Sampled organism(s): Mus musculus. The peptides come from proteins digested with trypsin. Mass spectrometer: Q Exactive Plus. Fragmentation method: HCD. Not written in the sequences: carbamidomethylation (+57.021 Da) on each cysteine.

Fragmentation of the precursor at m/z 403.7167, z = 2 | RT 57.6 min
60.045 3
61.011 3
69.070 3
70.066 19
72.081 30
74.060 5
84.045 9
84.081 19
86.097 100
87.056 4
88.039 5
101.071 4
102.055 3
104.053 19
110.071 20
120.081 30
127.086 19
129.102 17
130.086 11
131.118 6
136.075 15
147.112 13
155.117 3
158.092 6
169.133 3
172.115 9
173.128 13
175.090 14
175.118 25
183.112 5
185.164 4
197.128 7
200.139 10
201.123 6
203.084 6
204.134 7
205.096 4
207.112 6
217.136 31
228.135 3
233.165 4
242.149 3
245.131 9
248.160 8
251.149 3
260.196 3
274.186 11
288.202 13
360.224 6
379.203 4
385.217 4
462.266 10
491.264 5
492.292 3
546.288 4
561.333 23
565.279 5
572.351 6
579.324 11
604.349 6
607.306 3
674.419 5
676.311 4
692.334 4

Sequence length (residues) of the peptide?
8 amino acid residues.

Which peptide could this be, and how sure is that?
AMLMGVGK
Confidence: very strong, 99%

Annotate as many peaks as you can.
147.112 (y1); 204.134 (y2); 360.224 (y4); 491.264 (y5); 604.349 (y6); 203.084 (b2); 129.102 (y1-H2O); 130.086 (y1-NH3); 175.090 (a2); 72.081 (immonium V); 84.081 (immonium K-NH3); 86.097 (immonium L/I); 104.053 (immonium M)

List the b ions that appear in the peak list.
b2.

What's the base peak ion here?
m/z: 86.097 | Ion: immonium L/I | Description: the immonium ion of leucine or isoleucine